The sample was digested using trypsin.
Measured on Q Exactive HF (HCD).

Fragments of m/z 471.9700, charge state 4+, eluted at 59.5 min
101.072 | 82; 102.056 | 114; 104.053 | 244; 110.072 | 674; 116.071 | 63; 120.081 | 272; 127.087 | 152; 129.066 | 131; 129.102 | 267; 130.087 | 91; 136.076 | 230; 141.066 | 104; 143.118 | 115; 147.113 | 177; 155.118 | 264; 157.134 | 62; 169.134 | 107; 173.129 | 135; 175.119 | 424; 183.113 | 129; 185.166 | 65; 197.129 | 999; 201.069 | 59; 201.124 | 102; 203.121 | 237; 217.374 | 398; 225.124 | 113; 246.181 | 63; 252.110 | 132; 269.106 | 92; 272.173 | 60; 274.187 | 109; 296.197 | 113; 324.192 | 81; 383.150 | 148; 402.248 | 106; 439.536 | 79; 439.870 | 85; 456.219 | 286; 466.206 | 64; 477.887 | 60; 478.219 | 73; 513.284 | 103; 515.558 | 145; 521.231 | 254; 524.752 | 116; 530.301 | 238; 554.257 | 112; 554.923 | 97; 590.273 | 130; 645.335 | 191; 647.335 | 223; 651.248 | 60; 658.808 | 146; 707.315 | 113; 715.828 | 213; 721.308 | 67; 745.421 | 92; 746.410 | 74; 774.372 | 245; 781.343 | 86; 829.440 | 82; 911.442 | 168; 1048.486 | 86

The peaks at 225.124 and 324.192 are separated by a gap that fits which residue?
Spacing 99.068 -> valine (V), residue mass 99.068.

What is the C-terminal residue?
R = arginine.

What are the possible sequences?
(pyro)-QLVMNHMHHEDQQVR
Match confidence: firm

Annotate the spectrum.
197.129 = a2, 110.072 = imm. H, 175.119 = y1, 456.219 = y7(2+), 521.231 = y12(3+), 774.372 = y6, 104.053 = imm. M, 530.301 = y4, 715.828 = y11(2+), 645.335 = y5, 911.442 = y7, 383.150 = internal-MNH, 658.808 = y10(2+), 252.110 = internal-NH, 590.273 = y9(2+), 524.752 = y8(2+), 102.056 = imm. E, 707.315 = y11-NH3(2+), 225.124 = b2, 296.197 = a3, 554.257 = y13(3+), 274.187 = y2, 402.248 = y3, 513.284 = y4-NH3, 269.106 = internal-HM, 1048.486 = y8, 781.343 = y12(2+), 439.870 = y10(3+) 13C, 101.072 = imm. Q, 324.192 = b3, 439.536 = y10(3+)

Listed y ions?
y1, y2, y3, y4, y5, y6, y7, y8, y9, y10, y11, y12 and y13.